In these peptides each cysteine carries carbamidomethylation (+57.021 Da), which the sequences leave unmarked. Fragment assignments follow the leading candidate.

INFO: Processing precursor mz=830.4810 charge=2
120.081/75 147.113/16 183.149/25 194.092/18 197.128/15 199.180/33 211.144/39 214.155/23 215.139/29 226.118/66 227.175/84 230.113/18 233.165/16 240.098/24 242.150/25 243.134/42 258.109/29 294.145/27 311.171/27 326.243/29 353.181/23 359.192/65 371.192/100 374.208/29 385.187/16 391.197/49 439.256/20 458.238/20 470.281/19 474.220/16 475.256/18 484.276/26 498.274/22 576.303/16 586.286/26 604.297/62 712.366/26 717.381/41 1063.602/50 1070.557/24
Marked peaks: y1 = 147.11; y9 = 1063.60; b2 = 243.13; b3 = 371.19; b4 = 484.28; b3-H2O = 353.18; a2 = 215.14; int PLY = 374.21; int PLYT = 475.26; int PLYTE = 604.30; int PLYTEI = 717.38
Top candidate: LEQLLPLYTEILSK (more likely than not)
Observed mass: 1658.947 Da

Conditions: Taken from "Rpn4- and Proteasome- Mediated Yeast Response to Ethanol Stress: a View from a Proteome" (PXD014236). Organism of origin: Saccharomyces cerevisiae. Sample conditions: medium: YPD. The peptides come from proteins digested with trypsin. For these measurements the instrument was Q Exactive HF.